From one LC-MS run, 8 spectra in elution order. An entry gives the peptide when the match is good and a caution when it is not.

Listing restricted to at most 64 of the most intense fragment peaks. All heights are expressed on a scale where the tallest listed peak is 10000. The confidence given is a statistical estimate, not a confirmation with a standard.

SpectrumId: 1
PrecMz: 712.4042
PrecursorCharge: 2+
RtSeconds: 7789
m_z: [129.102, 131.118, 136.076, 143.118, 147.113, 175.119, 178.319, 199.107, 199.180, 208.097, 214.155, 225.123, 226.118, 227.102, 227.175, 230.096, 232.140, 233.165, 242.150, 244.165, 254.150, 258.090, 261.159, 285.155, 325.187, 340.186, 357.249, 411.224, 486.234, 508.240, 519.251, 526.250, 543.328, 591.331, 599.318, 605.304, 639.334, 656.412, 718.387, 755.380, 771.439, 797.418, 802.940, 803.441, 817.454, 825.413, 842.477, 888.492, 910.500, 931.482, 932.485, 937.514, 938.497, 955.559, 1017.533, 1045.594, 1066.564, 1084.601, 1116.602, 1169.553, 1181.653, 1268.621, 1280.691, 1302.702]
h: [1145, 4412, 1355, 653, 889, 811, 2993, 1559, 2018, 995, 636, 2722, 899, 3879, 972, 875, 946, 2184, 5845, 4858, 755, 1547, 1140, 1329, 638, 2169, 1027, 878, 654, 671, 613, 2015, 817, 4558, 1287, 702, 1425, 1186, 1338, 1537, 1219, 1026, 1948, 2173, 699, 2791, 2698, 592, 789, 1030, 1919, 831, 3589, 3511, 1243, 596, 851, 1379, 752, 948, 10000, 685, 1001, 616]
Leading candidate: LQPELADLWLPK isolated at M+1 (prob. 99%)
Modifications: none; Formula: C68H107N15O18; Calculated mass: 1421.7919 Da; Order not shown by the fragments: L1-Q2
Assignments: 147.113 [y_1], 244.165 [y_2], 357.249 [y_3], 543.328 [y_4], 656.412 [y_5], 771.439 [y_6], 842.477 [y_7], 955.559 [y_8], 1084.601 [y_9], 1181.653 [y_10], 591.331 [y_10²⁺], 242.150 [b_2], 1066.564 [b_9], 129.102 [y_1-H2O], 225.123 [b_2-NH3], 214.155 [a_2], 340.186 [int. PEL], 411.224 [int. PELA], 486.234 [int. ADLW], 526.250 [int. PELAD], 639.334 [int. PELADL]

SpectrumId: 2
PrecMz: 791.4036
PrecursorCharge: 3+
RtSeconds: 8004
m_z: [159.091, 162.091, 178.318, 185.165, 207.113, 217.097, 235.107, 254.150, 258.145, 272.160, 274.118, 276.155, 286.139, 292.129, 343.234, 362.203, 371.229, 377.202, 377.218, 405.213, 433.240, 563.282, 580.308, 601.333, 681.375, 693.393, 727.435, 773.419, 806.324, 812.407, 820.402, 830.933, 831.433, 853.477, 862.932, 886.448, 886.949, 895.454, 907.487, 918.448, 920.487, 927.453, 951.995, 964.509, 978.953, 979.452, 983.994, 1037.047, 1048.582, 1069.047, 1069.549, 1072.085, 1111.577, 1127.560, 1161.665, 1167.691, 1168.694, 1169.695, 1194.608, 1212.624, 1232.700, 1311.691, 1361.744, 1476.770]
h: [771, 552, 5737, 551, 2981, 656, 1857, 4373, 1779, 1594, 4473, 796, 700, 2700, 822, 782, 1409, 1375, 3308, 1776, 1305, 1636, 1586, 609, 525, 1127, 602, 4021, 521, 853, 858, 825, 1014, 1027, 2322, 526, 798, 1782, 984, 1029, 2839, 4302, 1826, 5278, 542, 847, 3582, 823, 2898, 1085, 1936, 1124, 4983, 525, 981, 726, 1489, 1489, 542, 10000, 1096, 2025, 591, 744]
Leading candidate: FSGLIETM[Oxidation]DEAIKFPIWTEK isolated at M+1 (prob. 99%)
Modifications: oxidation on M8; Formula: C110H167N23O33S; Calculated mass: 2370.1817 Da; Order not shown by the fragments: F1-S2, P15-I16, E19-K20
Assignments: 276.155 [y_2], 377.202 [y_3], 563.282 [y_4], 773.419 [y_6], 920.487 [y_7], 1048.582 [y_8], 1161.665 [y_9], 1232.700 [y_10], 1361.744 [y_11], 681.375 [y_11²⁺], 1476.770 [y_12], 812.407 [y_13²⁺], 862.932 [y_14²⁺], 927.453 [y_15²⁺], 983.994 [y_16²⁺], 1069.047 [y_18²⁺], 235.107 [b_2], 292.129 [b_3], 405.213 [b_4], 258.145 [y_2-H2O], 830.933 [y_14-CH4SO²⁺], 895.454 [y_15-CH4SO²⁺], 918.448 [y_15-H2O²⁺], 951.995 [y_16-CH4SO²⁺], 1037.047 [y_18-CH4SO²⁺], 217.097 [b_2-H2O], 274.118 [b_3-H2O], 207.113 [a_2], 377.218 [a_4], 371.229 [int. SGLI], 159.091 [imm W], 831.433 [y_14-CH4SO²⁺ iso1], 1069.549 [y_18²⁺ iso1]

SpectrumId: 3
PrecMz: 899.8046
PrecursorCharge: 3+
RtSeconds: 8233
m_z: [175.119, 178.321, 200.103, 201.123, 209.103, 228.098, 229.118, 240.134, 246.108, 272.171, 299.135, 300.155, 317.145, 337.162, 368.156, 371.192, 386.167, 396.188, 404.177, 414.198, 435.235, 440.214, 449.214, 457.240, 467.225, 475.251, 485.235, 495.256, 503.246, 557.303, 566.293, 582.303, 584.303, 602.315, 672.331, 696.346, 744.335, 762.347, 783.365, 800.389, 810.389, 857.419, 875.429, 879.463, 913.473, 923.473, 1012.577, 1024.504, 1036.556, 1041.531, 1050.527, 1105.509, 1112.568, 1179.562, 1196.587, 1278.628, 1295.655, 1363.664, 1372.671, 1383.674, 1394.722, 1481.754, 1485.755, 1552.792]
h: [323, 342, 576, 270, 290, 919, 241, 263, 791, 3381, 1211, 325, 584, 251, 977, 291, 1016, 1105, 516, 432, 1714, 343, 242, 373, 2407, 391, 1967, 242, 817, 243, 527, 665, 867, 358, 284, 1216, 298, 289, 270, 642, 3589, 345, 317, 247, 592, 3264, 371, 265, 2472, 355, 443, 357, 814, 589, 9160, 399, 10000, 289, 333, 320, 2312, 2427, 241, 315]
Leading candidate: DLAESFGLDKPAGALVAQIQDNGPAAK isolated at M+1 (prob. 90%)
Modifications: none; Formula: C118H190N32O40; Calculated mass: 2695.3817 Da; Order not shown by the fragments: D1-L2, E4-A14, N22-K27
Assignments: 557.303 [y_6], 672.331 [y_7], 800.389 [y_8], 913.473 [y_9], 457.240 [y_9²⁺], 1041.531 [y_10], 1112.568 [y_11], 229.118 [b_2], 300.155 [b_3], 1372.671 [b_14], 1485.755 [b_15], 783.365 [y_8-NH3], 1024.504 [y_10-NH3], 201.123 [a_2]

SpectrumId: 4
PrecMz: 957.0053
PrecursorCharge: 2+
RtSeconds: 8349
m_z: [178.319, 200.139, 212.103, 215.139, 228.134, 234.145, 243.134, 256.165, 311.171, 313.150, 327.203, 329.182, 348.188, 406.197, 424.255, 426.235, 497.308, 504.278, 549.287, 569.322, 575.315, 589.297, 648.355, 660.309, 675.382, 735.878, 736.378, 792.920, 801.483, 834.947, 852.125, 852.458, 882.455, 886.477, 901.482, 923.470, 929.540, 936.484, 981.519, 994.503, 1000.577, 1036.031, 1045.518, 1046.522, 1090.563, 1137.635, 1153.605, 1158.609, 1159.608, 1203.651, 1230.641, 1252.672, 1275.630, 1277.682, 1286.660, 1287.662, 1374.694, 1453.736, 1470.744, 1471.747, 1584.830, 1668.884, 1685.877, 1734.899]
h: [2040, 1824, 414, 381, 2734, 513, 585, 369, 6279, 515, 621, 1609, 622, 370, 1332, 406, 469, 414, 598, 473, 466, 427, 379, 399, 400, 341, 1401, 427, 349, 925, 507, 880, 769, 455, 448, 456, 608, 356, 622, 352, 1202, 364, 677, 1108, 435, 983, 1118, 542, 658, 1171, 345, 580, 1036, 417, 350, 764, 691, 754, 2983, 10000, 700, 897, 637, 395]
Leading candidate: NLTLPGGTLYSFVATETK isolated at M+1 (prob. 50%); or NLTLPSGALYSFVATETK isolated at M+1 (prob. 40%)
The fragments do not clearly separate these candidates.
Assignments (best match): 549.287 [y_5], 648.355 [y_6], 882.455 [y_8], 1045.518 [y_9], 1158.609 [y_10], 1470.744 [y_14], 735.878 [y_14²⁺], 228.134 [b_2], 329.182 [b_3], 311.171 [b_3-H2O], 424.255 [b_4-H2O], 200.139 [a_2], 212.103 [int. PGG], 313.150 [int. PGGT], 426.235 [int. PGGTL], 589.297 [int. PGGTLY], 736.378 [y_14²⁺ iso1], 1046.522 [y_9 iso1], 1159.608 [y_10 iso1], 1471.747 [y_14 iso1]

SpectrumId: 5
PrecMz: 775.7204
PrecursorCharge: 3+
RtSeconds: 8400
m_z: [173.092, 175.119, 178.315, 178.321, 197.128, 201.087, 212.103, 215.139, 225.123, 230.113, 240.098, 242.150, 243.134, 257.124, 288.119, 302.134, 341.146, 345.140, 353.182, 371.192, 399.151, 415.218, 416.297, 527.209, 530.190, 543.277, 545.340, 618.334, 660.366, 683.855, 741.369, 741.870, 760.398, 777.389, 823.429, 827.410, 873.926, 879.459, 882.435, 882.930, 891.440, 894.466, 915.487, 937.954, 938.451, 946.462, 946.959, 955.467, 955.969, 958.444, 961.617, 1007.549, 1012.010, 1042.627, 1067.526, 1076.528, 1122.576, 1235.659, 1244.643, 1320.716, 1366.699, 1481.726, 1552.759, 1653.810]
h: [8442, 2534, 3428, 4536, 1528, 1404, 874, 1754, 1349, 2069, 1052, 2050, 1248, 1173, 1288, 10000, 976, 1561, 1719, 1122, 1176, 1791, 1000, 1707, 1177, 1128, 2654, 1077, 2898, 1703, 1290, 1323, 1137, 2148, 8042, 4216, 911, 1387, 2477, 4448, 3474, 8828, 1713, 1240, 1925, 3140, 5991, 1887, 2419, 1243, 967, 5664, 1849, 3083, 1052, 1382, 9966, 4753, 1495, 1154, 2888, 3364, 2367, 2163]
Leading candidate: TAELQQTADMLDLAYDELKR isolated at M+1 (prob. 99%)
Modifications: none; Formula: C99H162N26O36S; Calculated mass: 2323.1366 Da; Order not shown by the fragments: T1-A2, L18-K19
Assignments: 175.119 [y_1], 416.297 [y_3], 545.340 [y_4], 660.366 [y_5], 823.429 [y_6], 894.466 [y_7], 1007.549 [y_8], 1122.576 [y_9], 1235.659 [y_10], 618.334 [y_10²⁺], 1366.699 [y_11], 683.855 [y_11²⁺], 1481.726 [y_12], 741.369 [y_12²⁺], 1552.759 [y_13], 1653.810 [y_14], 827.410 [y_14²⁺], 891.440 [y_15²⁺], 955.467 [y_16²⁺], 1012.010 [y_17²⁺], 1076.528 [y_18²⁺], 173.092 [b_2], 302.134 [b_3], 415.218 [b_4], 543.277 [b_5], 958.444 [b_9], 882.435 [y_15-H2O²⁺], 882.930 [y_15-NH3²⁺], 946.462 [y_16-H2O²⁺], 946.959 [y_16-NH3²⁺], 1067.526 [y_18-H2O²⁺], 201.087 [int. AE], 212.103 [int. QT-H2O], 215.139 [int. EL-CO], 225.123 [int. EL-H2O], 230.113 [int. QT], 242.150 [int. LQ], 243.134 [int. EL], 257.124 [int. QQ], 288.119 [int. TAD], 353.182 [int. ELQ-H2O], 371.192 [int. ELQ], 741.870 [y_12²⁺ iso1], 955.969 [y_16²⁺ iso1]

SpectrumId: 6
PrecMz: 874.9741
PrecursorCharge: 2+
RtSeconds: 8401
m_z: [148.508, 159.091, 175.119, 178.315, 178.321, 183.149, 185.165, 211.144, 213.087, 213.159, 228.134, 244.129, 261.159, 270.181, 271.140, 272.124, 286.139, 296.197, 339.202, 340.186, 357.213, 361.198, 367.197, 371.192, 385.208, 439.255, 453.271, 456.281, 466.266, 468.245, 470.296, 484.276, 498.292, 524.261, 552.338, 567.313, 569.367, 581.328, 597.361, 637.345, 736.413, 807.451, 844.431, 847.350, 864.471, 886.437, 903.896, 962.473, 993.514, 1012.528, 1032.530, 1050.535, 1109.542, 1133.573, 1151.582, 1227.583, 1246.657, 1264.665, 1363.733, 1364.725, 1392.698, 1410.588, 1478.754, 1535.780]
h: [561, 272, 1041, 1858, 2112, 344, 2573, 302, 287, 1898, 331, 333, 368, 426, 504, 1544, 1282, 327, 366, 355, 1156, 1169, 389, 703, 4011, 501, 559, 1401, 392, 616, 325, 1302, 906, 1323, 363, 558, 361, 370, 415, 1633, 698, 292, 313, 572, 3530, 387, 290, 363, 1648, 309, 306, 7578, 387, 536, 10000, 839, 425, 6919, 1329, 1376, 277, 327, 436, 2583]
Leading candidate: VLGDVLTGEGAVLYWR isolated at M+1 (prob. 99%)
Modifications: none; Formula: C81H126N20O23; Calculated mass: 1746.9305 Da; Order not shown by the fragments: V1-L2
Assignments: 175.119 [y_1], 361.198 [y_2], 524.261 [y_3], 637.345 [y_4], 736.413 [y_5], 807.451 [y_6], 864.471 [y_7], 993.514 [y_8], 1050.535 [y_9], 1151.582 [y_10], 1264.665 [y_11], 1363.733 [y_12], 1478.754 [y_13], 1535.780 [y_14], 213.159 [b_2], 270.181 [b_3], 385.208 [b_4], 484.276 [b_5], 597.361 [b_6], 1012.528 [b_11], 1032.530 [y_9-H2O], 1133.573 [y_10-H2O], 1246.657 [y_11-H2O], 367.197 [b_4-H2O], 466.266 [b_5-H2O], 185.165 [a_2], 357.213 [a_4], 456.281 [a_5], 569.367 [a_6], 228.134 [int. GAV], 272.124 [int. GDV], 286.139 [int. LGD], 159.091 [imm W], 1364.725 [y_12 iso1]

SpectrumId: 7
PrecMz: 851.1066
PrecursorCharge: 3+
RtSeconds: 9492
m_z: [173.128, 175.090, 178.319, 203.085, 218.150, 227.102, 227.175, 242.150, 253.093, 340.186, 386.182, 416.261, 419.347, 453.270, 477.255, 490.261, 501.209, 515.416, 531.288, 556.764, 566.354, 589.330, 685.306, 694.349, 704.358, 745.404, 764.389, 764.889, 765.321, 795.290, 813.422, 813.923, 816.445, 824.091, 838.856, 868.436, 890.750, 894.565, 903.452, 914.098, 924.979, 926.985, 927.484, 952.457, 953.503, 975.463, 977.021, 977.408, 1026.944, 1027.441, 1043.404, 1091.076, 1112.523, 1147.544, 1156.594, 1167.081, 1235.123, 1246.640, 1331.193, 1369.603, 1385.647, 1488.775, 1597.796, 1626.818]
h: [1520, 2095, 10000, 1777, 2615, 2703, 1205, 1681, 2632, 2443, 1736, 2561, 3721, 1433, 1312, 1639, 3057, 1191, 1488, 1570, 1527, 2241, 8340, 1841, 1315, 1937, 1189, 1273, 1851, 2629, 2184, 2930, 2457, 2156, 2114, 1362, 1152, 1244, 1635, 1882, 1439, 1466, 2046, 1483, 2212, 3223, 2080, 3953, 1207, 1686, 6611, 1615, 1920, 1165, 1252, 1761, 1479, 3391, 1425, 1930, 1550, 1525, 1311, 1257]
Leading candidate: AMLGTLDHGQVFDVLHALIEGDAK isolated at M+1 (prob. 85%)
Modifications: none; Formula: C113H180N30O35S; Calculated mass: 2549.2948 Da; Order not shown by the fragments: A1-M2, L3-D7, H8-D13, V14-L15, L18-D22, A23-K24
Assignments: 218.150 [y_2], 745.404 [y_7], 816.445 [y_8], 953.503 [y_9], 477.255 [y_9²⁺], 924.979 [y_17²⁺], 203.085 [b_2], 1385.647 [b_13], 1597.796 [b_15], 903.452 [b_17²⁺], 1167.081 [b_22²⁺], 175.090 [a_2]

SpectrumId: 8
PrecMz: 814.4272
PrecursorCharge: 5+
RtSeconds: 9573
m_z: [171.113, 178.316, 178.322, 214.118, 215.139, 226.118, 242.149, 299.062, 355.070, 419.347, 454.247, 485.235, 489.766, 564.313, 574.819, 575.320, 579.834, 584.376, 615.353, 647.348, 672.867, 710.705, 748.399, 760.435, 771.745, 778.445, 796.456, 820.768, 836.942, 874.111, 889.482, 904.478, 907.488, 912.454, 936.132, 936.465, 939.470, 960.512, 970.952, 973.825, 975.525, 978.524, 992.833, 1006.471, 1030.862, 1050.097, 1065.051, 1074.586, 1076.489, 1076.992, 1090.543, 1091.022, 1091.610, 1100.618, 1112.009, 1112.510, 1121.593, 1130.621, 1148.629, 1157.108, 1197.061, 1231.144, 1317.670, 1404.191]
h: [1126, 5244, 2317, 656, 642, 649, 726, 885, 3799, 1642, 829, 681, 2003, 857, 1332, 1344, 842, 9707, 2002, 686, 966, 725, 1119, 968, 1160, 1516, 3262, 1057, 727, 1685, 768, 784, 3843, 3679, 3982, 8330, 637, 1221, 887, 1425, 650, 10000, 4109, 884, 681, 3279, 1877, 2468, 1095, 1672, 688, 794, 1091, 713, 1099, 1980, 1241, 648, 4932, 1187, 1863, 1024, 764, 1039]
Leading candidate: ELAHITLEAIGLADC[Carbamidomethyl]FALEDVLGRDDAPHKPDPGGLLK isolated at M+1 (prob. 50%); or ELAHITLEAIGLADC[Carbamidomethyl]FAIEDVLGRDDAPHKPDPGGLLK isolated at M+1 (prob. 50%)
The I/L forms fit the peaks equally well.
Assignments (best match): 584.376 [y_6], 796.456 [y_8], 579.834 [y_11²⁺], 615.353 [y_12²⁺], 672.867 [y_13²⁺], 836.942 [y_16²⁺], 1065.051 [y_20²⁺], 1121.593 [y_21²⁺], 1157.108 [y_22²⁺], 771.745 [y_22³⁺], 820.768 [y_23³⁺], 874.111 [y_24³⁺], 912.454 [y_25³⁺], 936.132 [y_26³⁺], 973.825 [y_27³⁺], 992.833 [y_28³⁺], 226.118 [b_4²⁺], 564.313 [b_5], 778.445 [b_7], 907.488 [b_8], 454.247 [b_8²⁺], 978.524 [b_9], 489.766 [b_9²⁺], 1091.610 [b_10], 1148.629 [b_11], 574.819 [b_11²⁺], 647.348 [b_6-H2O], 760.435 [b_7-H2O], 889.482 [b_8-H2O], 960.512 [b_9-H2O], 1130.621 [b_11-H2O], 215.139 [a_2], 171.113 [int. IG], 242.149 [int. AIG], 575.320 [b_11²⁺ iso1], 936.465 [y_26³⁺ iso1]

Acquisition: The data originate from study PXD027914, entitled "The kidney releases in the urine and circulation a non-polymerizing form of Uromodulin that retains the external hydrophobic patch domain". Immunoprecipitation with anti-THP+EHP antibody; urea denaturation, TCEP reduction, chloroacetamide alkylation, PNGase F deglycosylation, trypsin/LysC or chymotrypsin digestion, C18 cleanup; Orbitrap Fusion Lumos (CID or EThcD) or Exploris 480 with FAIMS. The sample: organism: Homo sapiens; method: Orbitrap Fusion Lumos, trypsin digest, EThcD. Proteins were subjected to digestion with trypsin. Fragmentation | HCD.